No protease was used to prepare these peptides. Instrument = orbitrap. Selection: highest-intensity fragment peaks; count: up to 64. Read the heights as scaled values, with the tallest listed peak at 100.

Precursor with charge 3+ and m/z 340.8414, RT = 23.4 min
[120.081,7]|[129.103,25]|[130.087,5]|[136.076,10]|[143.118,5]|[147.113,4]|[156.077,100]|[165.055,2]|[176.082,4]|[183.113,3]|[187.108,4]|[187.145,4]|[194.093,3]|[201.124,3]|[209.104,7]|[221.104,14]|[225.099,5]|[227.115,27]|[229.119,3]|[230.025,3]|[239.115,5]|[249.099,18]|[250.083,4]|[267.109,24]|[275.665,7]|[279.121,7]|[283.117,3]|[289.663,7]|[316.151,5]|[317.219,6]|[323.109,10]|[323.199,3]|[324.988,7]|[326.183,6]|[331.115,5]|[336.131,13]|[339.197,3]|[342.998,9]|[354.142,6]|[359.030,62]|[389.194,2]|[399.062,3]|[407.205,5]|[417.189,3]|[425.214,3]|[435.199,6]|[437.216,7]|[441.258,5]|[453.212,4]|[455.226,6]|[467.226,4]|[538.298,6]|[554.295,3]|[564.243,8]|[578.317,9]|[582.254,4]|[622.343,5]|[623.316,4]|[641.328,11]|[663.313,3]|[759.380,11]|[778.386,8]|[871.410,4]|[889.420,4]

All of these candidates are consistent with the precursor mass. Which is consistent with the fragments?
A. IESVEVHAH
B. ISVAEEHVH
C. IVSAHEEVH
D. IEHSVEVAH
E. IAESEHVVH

Candidate D, IEHSVEVAH. Matched b and y ion counts: 3 for A, 2 for B, 1 for C, 8 for D and 1 for E.

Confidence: secure
Annotated peaks: y1 (156.077); y2 (227.115); EHS-H2O internal (336.131); y6 (641.328); y7 (778.386); y4-H2O (437.216); y2-H2O (209.104); y3 (326.183); EHS internal (354.142); y4 (455.226); SVE internal (316.151); y8-H2O (889.420); b4 (467.226); EHSV internal (453.212); y6-H2O (623.316); y5 (554.295)